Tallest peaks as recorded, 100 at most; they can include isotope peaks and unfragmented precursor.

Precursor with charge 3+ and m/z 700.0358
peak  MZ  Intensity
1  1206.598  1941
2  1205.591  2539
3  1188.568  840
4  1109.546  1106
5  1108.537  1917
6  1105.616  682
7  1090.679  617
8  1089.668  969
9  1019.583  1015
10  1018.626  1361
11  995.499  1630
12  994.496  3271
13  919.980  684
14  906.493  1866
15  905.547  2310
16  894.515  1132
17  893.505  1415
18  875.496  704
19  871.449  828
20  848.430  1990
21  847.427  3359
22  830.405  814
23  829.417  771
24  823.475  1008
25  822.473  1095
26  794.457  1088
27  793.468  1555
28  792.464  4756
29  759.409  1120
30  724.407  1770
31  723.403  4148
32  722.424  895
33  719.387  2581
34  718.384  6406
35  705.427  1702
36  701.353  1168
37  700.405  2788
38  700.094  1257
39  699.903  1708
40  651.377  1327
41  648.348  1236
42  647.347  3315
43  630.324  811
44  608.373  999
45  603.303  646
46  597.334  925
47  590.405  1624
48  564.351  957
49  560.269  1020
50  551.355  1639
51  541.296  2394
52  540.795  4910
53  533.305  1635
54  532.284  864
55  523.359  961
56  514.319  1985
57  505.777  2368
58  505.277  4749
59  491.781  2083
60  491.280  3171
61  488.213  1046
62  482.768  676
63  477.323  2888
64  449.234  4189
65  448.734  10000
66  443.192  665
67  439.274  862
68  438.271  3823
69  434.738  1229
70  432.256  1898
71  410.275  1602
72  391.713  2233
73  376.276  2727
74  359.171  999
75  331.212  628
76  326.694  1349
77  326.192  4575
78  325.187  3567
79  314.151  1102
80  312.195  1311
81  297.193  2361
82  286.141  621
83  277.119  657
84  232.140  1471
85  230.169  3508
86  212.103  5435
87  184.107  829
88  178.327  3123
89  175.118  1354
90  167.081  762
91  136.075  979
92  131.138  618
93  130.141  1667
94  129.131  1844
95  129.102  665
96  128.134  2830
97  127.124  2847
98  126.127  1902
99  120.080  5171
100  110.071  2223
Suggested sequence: PGGLLLGDVAPNFEANTTVGR
Certainty: firm
Alternatives: nothing close
Formula: C92H148N26O30
Share of listed intensity explained: 48%
Bond coverage: 18 of 20
Species: Homo sapiens
Stretches of unproven order: P1-G3
Peaks accounted for: imm F (120.080); tag reporter (126.127); tag reporter (127.124); tag reporter (128.134); tag reporter (129.131); tag reporter (130.141); tag reporter (131.138); y(1) (175.118); a(3) (184.107); b(3) (212.103); y(2) (232.140); internal LGD (286.141); a(4) (297.193); b(4) (325.187); y(3) (331.212); internal PNF (359.171); a(5) (410.275); y(4) (432.256); b(5) (438.271); b(5) 13C (439.274); internal PNFE (488.213); a(6) (523.359); y(5) (533.305); b(6) (551.355); y(11)++ (603.303); b(7) (608.373); y(6)-NH3 (630.324); y(6) (647.347); y(6) 13C (648.348); y(7) (718.384); y(7) 13C (719.387); b(8) (723.403); b(8) 13C (724.407); b(9) (822.473); b(9) 13C (823.475); y(8)-H2O (829.417); y(8)-NH3 (830.405); y(8) (847.427); y(8) 13C (848.430); b(10)-H2O (875.496); b(10) (893.505); b(10) 13C (894.515); y(9) (994.496); y(9) 13C (995.499); y(10) (1108.537); y(10) 13C (1109.546); y(11)-NH3 (1188.568); y(11) (1205.591); y(11) 13C (1206.598)

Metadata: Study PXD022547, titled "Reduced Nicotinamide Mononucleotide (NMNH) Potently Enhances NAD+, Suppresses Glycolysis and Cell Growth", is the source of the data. The sample material stems from Homo sapiens. Recorded for this sample: material: cultured cells. Digestion of the proteins employed trypsin. Fragment spectra were generated by HCD and measured on Orbitrap Fusion Lumos.